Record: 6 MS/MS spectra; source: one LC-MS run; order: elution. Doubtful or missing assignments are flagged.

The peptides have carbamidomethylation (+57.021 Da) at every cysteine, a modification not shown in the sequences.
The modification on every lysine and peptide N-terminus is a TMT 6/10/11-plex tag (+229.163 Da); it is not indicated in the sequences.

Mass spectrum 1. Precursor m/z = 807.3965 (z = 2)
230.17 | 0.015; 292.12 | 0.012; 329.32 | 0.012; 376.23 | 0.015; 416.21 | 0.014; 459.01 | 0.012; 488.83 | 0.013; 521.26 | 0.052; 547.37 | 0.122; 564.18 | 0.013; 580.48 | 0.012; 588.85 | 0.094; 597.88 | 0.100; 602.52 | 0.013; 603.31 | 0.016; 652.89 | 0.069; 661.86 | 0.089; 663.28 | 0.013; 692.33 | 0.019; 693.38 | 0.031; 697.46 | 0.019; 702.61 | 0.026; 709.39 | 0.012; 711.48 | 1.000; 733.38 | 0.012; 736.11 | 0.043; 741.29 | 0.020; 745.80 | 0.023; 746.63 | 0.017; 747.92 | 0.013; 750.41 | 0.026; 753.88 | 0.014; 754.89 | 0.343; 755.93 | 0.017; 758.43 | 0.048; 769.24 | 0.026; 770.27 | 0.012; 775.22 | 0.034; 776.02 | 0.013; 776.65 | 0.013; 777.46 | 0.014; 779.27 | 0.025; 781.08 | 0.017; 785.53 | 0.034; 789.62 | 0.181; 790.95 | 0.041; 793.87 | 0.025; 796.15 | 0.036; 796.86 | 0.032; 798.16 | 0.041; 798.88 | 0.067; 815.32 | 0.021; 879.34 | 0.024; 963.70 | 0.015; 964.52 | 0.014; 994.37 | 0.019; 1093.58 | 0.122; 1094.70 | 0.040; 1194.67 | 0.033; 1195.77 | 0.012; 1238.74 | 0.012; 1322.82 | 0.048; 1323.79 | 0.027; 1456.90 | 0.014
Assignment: NASTFEDVTQVSS
How sure: 90%
PTMs: only the fixed ones
Matched intensity: 10%
Explained peaks:
1093.58 → b_8
521.26 → y_5
1322.82 → b_10
1194.67 → b_9
1323.79 → b_10+i
750.41 → b_5
879.34 → b_6
1195.77 → b_9+i

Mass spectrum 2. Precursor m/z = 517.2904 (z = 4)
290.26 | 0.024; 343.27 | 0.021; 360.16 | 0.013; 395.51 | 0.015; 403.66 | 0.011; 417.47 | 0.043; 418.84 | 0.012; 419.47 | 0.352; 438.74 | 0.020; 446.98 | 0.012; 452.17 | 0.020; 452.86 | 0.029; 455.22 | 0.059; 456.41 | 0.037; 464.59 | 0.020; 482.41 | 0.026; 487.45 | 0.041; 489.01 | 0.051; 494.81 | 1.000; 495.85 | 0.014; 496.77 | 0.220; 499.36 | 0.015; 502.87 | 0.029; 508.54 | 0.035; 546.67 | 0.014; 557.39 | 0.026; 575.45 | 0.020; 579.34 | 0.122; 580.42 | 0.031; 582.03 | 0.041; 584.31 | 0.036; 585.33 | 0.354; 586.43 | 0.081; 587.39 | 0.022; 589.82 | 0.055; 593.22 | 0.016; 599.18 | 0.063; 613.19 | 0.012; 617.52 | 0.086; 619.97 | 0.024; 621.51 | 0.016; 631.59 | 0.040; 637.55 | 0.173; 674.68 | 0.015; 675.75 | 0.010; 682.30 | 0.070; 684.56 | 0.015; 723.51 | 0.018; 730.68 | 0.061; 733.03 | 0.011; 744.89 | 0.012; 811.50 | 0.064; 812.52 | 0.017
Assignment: none found

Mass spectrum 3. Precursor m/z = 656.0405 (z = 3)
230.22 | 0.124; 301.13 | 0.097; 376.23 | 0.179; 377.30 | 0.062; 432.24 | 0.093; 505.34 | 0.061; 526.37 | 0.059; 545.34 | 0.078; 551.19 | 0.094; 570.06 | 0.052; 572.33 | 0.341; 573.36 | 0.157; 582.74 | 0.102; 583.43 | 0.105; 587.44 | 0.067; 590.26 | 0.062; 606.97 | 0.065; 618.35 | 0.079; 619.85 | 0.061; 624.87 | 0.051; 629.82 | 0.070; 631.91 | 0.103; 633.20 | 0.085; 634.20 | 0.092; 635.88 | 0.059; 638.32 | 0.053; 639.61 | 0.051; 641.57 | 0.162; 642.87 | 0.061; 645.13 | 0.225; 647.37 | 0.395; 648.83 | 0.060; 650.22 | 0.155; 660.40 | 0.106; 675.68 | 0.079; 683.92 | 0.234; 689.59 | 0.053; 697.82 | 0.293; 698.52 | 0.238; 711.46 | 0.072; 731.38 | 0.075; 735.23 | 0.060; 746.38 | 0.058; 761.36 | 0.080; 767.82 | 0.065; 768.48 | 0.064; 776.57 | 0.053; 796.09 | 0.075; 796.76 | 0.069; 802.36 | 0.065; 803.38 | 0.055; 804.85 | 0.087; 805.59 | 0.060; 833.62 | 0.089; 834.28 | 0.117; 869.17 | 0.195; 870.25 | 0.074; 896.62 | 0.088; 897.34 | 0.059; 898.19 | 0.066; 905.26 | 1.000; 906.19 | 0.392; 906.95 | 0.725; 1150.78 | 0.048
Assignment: AMLDAALVQTEPVK, carrying a sodium ion in place of a proton (+21.982 Da) at an undetermined site
How sure: 90%
Explained peaks:
572.33 → y_3
697.82 → b_11(2+)
376.23 → y_1
573.36 → y_3+i
650.22 → parent-H2O(3+)
660.40 → b_4
582.74 → y_8(2+)
301.13 → b_1
432.24 → b_2
833.62 → y_13(2+)
618.35 → y_9(2+)
545.34 → b_3
731.38 → b_5
796.09 → b_13(2+)
711.46 → y_11(2+)
767.82 → y_12(2+)
802.36 → b_6
377.30 → y_1+i
526.37 → y_7(2+)
746.38 → b_12(2+)

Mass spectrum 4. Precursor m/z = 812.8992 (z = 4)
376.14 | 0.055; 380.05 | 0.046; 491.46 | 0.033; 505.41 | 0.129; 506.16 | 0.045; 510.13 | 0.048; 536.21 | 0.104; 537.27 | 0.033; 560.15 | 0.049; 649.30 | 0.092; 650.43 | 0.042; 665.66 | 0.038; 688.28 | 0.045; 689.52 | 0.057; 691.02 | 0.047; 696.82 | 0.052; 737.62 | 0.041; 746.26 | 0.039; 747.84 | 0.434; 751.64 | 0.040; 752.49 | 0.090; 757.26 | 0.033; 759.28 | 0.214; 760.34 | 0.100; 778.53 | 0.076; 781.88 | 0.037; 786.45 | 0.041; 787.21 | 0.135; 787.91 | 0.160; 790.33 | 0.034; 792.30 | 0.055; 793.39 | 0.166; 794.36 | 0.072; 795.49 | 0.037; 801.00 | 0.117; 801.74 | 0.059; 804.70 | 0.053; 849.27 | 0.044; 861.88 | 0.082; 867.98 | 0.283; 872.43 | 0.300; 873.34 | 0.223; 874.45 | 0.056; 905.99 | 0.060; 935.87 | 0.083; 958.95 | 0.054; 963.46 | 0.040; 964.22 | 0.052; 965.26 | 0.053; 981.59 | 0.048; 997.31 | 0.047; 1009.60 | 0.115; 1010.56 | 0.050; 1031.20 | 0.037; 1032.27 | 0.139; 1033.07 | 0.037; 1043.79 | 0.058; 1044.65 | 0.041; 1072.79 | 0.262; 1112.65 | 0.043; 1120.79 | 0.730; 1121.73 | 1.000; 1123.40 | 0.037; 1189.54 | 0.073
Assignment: TSAAQAIHPGCGFLSENMEFAELCK, carrying a sodium ion in place of a proton (+21.982 Da) at an undetermined site
How sure: 90%
Explained peaks:
1120.79 → y_17(2+)
872.43 → b_7
759.28 → b_6
505.41 → b_8(2+)
1009.60 → b_8
536.21 → y_2
760.34 → b_6+i
649.30 → y_3
861.88 → y_12(2+)
376.14 → y_1
1010.56 → b_8+i
560.15 → b_4
688.28 → b_5
650.43 → y_3+i
963.46 → y_14(2+)
537.27 → y_2+i

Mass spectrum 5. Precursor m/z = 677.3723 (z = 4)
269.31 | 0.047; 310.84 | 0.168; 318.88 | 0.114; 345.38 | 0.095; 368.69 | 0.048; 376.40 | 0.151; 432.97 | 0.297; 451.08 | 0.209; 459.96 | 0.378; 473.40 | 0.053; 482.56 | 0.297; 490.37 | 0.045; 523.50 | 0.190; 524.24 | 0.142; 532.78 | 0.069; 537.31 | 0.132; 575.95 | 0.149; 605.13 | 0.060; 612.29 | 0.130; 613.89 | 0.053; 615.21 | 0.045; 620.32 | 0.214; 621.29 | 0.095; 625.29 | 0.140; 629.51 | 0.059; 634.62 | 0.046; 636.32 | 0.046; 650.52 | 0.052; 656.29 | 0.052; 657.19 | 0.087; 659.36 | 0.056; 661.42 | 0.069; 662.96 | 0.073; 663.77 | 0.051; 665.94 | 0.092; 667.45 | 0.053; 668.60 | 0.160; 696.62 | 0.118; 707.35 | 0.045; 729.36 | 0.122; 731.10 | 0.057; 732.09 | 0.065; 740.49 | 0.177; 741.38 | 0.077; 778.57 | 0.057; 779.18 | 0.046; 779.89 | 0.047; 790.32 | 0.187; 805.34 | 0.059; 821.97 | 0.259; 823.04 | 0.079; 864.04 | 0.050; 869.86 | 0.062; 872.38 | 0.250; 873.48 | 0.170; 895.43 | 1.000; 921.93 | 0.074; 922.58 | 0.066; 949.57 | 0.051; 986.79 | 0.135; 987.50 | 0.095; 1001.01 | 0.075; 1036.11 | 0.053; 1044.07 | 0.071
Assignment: not identified

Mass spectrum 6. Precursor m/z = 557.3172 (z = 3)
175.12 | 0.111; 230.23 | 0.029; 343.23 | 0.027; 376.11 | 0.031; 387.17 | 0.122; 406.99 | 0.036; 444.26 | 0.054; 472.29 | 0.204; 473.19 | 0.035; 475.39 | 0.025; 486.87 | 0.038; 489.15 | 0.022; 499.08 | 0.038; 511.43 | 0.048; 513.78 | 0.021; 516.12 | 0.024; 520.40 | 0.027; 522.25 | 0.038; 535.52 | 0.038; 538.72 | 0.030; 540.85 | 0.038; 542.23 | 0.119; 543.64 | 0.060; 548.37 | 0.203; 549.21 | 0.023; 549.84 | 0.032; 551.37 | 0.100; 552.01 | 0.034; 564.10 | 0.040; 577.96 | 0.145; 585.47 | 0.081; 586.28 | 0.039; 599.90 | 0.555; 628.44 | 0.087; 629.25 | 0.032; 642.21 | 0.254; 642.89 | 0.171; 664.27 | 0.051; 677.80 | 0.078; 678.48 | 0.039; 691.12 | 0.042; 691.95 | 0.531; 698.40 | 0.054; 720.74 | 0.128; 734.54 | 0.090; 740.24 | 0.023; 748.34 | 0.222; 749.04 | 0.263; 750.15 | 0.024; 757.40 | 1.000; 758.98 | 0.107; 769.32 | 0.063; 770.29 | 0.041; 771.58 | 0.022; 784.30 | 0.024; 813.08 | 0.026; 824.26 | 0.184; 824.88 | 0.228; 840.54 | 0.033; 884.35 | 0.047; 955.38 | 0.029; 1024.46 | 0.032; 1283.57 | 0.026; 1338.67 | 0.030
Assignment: LELLAAYEEVIR and a sodium ion in place of a proton (+21.982 Da), position not fixed by the fragments
How sure: 90%
Explained peaks:
599.90 → y_10(2+)
691.95 → b_10(2+)
642.21 → b_9(2+)
748.34 → b_11(2+)
472.29 → b_2
577.96 → b_8(2+)
387.17 → y_3
175.12 → y_1
551.37 → parent-H2O(3+)
585.47 → b_3
769.32 → b_5
444.26 → a_2
698.40 → b_4
664.27 → y_11(2+)
770.29 → b_5+i
586.28 → b_3+i
486.87 → y_8(2+)
473.19 → b_2+i
840.54 → b_6
343.23 → b_1
1283.57 → b_9

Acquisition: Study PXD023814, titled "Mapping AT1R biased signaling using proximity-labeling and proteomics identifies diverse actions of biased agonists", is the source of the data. Source organism: Homo sapiens. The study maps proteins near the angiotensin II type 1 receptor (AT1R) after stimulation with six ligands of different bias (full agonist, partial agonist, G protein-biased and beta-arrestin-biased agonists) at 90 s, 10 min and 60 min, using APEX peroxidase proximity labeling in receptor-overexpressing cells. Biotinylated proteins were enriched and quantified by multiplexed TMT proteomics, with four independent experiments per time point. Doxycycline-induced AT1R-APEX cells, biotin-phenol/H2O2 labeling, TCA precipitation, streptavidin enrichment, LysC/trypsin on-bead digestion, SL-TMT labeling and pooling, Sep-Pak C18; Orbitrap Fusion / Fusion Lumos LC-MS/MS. Conditions of this sample: material: cells (streptavidin-enriched proximity-labeled proteins); genotype: doxycycline-inducible AT1R-APEX overexpression; extract: biotin-streptavidin enrichment; method: TMT multiplexed labeling, Orbitrap. Enzyme used for proteolysis: trypsin. Fragmentation mode: CID. MS2 resolution: low (0.5 m/z tolerance).